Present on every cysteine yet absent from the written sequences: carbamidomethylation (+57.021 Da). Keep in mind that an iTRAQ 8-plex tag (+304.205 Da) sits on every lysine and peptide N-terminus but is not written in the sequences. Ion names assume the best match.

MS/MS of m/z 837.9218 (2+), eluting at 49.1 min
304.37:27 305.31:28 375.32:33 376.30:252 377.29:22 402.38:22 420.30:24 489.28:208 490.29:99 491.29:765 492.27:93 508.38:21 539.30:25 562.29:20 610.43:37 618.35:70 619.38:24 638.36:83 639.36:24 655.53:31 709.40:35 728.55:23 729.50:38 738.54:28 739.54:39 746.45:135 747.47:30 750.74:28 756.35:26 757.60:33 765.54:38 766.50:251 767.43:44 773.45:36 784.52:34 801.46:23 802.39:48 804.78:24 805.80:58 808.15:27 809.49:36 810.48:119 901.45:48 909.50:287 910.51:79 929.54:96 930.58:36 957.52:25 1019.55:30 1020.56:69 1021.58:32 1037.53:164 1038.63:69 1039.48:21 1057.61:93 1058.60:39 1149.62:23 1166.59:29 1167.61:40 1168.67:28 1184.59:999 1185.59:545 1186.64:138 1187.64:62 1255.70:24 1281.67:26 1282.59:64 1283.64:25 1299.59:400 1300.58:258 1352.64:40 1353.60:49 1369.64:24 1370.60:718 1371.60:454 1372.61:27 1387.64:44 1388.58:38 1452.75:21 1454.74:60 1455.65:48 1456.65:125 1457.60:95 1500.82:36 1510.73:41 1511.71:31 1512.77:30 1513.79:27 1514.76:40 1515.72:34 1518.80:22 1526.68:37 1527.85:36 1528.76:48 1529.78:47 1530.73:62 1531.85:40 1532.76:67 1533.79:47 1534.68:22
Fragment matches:
1184.59 → y(9)
491.29 → b(2)
1370.60 → b(9)-NH3
1185.59 → y(9) iso1
1371.60 → b(9)-NH3 iso1
1299.59 → y(10)
909.50 → y(7)
1300.58 → y(10) iso1
376.30 → b(1)
766.50 → b(4)
489.28 → y(4)
1037.53 → y(8)
1186.64 → b(7)
746.45 → y(6)
929.54 → b(5)
1057.61 → b(6)
492.27 → b(2) iso1
638.36 → b(3)
910.51 → y(7) iso1
618.35 → y(5)
1038.63 → y(8) iso1
1020.56 → y(8)-NH3
1282.59 → y(10)-NH3
1187.64 → b(7) iso1
1387.64 → b(9)
767.43 → b(4) iso1
1167.61 → y(9)-NH3
1058.60 → b(6) iso1
1388.58 → b(9) iso1
610.43 → a(3)
1500.82 → b(10)
930.58 → b(5) iso1
1021.58 → y(8)-NH3 iso1
1019.55 → y(8)-H2O
747.47 → y(6) iso1
1166.59 → y(9)-H2O
738.54 → a(4)
1281.67 → y(10)-H2O
1283.64 → y(10)-NH3 iso1
1369.64 → b(9)-H2O
639.36 → b(3) iso1
1255.70 → b(8)-H2O
619.38 → y(5) iso1
402.38 → y(3)
377.29 → b(1) iso1
Best match: ADFQYQESNLR
Posterior probability: 99%
Lower-ranked matches: none close
Modifications: only the fixed ones; Elemental formula: C66[13C]7H111N20[15N]O24; Calculated monoisotopic mass: 1673.8316 Da; Error: -1.5 ppm; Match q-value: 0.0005; Residues the ladder does not order: none

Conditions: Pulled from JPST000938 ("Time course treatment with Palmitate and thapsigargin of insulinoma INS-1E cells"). Taxon: Rattus rattus. Experimental condition: material: INS-1E insulinoma cells; strain: INS-1E. Digestion of the proteins employed trypsin. The instrument in this experiment was LTQ Orbitrap Velos; ions were fragmented by CID. Fragment masses are of low resolution, good to about 0.5 m/z.